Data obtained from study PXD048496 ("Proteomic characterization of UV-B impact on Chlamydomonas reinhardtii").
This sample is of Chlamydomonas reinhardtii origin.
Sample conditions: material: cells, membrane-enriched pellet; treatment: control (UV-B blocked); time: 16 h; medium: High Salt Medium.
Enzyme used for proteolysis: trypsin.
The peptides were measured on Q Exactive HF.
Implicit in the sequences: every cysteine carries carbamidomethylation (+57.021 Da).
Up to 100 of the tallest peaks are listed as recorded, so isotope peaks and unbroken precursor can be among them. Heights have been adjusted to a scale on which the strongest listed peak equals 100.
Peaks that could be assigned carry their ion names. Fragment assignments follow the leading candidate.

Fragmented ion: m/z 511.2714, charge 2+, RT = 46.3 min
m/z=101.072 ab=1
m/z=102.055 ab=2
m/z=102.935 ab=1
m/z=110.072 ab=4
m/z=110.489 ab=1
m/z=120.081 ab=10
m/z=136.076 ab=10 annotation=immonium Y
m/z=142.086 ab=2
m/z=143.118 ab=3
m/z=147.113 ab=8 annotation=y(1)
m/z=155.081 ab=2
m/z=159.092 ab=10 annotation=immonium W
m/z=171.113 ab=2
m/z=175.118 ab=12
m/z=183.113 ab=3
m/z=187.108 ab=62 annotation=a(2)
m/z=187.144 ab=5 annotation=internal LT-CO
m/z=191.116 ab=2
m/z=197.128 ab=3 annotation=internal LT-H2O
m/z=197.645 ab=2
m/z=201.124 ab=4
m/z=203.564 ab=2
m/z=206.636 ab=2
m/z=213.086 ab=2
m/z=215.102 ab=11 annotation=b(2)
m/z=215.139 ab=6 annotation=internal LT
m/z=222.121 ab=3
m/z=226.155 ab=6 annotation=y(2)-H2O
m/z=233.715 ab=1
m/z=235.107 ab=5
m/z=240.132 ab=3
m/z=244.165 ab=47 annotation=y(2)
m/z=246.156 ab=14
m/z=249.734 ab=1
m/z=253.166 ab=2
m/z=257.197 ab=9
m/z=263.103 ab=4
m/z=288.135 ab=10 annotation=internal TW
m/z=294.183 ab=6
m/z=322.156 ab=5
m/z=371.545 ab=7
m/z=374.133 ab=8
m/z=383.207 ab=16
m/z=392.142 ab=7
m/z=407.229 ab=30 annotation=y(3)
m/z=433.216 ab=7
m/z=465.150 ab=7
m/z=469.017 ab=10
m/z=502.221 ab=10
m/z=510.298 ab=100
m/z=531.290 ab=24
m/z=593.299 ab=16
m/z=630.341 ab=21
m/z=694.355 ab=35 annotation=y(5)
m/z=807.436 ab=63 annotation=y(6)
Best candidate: DVLTWYPK
ID confidence: near certain
Modifications: none
Molecular formula: C50H72N10O13
Monoisotopic mass: 1020.5280 Da
Backbone bonds with an ion: 5 of 7
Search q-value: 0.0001
Source protein: Uncharacterized protein (CHLRE_24g755497v5, A0A2K3CN34)
Residues: 28-35
Residues the ladder does not order: D1-V2, T4-W5